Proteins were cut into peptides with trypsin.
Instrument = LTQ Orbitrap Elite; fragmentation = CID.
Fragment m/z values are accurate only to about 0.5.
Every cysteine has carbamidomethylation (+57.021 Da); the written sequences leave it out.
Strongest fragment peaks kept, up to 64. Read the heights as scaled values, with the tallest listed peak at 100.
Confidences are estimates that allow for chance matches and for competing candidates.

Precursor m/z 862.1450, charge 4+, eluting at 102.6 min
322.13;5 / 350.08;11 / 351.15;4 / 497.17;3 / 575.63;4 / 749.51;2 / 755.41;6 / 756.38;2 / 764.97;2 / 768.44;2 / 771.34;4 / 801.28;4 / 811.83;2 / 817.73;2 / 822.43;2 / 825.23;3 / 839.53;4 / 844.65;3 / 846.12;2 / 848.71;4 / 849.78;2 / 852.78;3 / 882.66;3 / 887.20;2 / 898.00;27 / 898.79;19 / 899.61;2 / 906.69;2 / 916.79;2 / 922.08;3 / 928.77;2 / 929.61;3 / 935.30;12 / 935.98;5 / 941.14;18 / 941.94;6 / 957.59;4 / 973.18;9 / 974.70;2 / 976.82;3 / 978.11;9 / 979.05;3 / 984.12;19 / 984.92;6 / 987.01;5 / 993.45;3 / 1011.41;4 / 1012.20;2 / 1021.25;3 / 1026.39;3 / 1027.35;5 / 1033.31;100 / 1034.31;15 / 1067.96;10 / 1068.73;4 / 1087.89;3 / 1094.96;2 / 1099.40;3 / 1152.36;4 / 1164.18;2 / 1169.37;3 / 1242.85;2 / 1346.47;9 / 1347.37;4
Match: YWFEEPYEAFVELSDLYDKHIHDQSER
How sure: almost certain
PTMs: none; Theoretical neutral mass: 3444.5575 Da; Bonds covered: 5 of 26; Residues whose order the peaks leave open: Y1-W2, P6-I21, H22-R27
Explained peaks: y25+++ (1033.31), y22+++ (898.00), y24+++ or y16-H2O++ (984.12), y23+++ (941.14), b2 (350.08), y22++ (1346.47), b5 (755.41), a2 (322.13), b2 13C (351.15), y6 (771.34), b3 (497.17), b5 13C (756.38)